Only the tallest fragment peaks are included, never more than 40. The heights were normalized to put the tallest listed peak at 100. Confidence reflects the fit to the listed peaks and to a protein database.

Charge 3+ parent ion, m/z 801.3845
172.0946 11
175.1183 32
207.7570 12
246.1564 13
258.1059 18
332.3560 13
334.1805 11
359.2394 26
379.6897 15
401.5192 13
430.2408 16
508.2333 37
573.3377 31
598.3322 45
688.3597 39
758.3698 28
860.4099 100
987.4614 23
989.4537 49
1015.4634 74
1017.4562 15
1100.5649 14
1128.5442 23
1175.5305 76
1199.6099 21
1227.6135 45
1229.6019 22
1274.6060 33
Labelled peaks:
y1 +R	175.1183
y2 +A	246.1564
y3 +L	359.2394
y5 +VD	573.3377
y6 +D	688.3597
y8 +GN[Deamidated]	860.4099
y9 +E	989.4537
y10 +W	1175.5305
y11 +V	1274.6060
b4	430.2408
b6 +PA	598.3322
b7 +C[Carbamidomethyl]	758.3698
b7(2+)	379.6897
b9 +QE	1015.4634
b9(2+)	508.2333
b10 +I	1128.5442
b11 +V	1227.6135
a9	987.4614
internal-QE	258.1059
Suggested sequence: RVSSPAC[Carbamidomethyl]QEIVWEGN[Deamidated]DVDLAR (0.98)
Modifications: carbamidomethylation on C7 and deamidation on N15 | Precursor mass error: -0.6 ppm | Share of listed intensity explained: 85% | Cleavages seen: 13 of 20 | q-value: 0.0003 | From protein: 3-octaprenyl-4-hydroxybenzoate carboxy-lyase (ubiD, Q1LJV5) | Precursor neutral mass: 2401.132 Da | Order taken from the database: R1-S4, P5-A6, Q8-E9, G14-N15, V17-D18

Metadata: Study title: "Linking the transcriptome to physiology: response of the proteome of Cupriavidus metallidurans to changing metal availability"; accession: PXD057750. This one is from Cupriavidus metallidurans CH34. Conditions of this sample: medium: Tris-buffered mineral salt medium with sodium gluconate. Protease for the digest: trypsin. The peptide ions were fragmented by HCD; the mass spectrometer was Orbitrap Exploris 480.